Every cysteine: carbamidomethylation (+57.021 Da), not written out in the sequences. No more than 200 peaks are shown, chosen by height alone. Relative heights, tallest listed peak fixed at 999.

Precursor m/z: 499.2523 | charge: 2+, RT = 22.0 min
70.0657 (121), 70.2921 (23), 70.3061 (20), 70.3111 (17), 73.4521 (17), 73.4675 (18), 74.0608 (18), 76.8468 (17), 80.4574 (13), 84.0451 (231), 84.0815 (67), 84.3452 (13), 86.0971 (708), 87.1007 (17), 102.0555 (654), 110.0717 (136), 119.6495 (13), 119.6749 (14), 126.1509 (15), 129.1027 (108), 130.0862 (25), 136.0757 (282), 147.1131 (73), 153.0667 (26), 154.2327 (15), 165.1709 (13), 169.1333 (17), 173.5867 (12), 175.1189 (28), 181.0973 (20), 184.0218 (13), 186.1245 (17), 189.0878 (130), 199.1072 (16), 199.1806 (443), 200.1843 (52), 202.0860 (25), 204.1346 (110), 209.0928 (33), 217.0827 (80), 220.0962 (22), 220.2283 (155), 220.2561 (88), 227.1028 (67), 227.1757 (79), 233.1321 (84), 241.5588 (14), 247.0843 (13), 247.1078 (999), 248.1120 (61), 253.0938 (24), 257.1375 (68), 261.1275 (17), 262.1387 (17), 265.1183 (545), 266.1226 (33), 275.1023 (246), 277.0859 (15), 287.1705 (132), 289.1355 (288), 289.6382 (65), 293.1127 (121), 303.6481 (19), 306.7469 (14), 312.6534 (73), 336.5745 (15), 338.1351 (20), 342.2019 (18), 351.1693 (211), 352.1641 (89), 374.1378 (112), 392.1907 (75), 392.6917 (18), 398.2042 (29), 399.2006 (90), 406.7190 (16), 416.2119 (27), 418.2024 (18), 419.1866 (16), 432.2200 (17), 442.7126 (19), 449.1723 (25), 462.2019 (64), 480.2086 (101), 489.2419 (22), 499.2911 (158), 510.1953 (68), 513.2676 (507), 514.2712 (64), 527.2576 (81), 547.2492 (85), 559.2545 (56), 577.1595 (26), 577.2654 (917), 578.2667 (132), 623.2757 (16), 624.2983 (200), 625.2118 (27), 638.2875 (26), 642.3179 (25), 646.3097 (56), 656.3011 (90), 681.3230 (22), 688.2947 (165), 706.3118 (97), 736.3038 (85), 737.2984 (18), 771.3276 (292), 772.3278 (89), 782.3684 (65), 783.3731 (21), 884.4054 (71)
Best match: LLDEGAHDK
Conf.: confident, 99%
Formula: C42H68N12O16
Theoretical neutral mass: 996.4876 Da
Error: +2.4 ppm
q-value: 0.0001
Neutral mass: 996.490 Da
Stretches of unproven order: G5-A6
What each peak is:
  84.0451 imm(E-H2O)
  84.0815 imm(K-NH3)
  86.0971 imm(L/I)
  87.1007 imm(L/I) iso1
  102.0555 imm(E)
  110.0717 imm(H)
  129.1027 y1-H2O
  130.0862 y1-NH3
  147.1131 y1
  199.1806 a2
  200.1843 a2 iso1
  227.1757 b2
  262.1387 y2
  266.1226 int(GAH)
  342.2019 b3
  399.2006 y3
  442.7126 y8++
  527.2576 y5
  638.2875 y6-H2O
  656.3011 y6
  771.3276 y7
  772.3278 y7 iso1
  884.4054 y8

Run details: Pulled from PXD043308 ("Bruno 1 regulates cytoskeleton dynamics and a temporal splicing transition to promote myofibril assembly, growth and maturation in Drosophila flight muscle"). Sample from Drosophila melanogaster. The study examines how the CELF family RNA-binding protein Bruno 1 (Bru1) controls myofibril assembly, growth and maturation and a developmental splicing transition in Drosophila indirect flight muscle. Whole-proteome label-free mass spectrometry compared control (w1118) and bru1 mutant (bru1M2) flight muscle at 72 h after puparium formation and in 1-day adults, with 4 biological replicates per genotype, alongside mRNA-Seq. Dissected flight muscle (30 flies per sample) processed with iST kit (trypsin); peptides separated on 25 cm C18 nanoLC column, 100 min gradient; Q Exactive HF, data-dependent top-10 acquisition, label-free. Experimental condition: material: flight muscle. Cleavage enzyme: trypsin. Fragmentation was carried out by HCD, with Q Exactive HF as the instrument.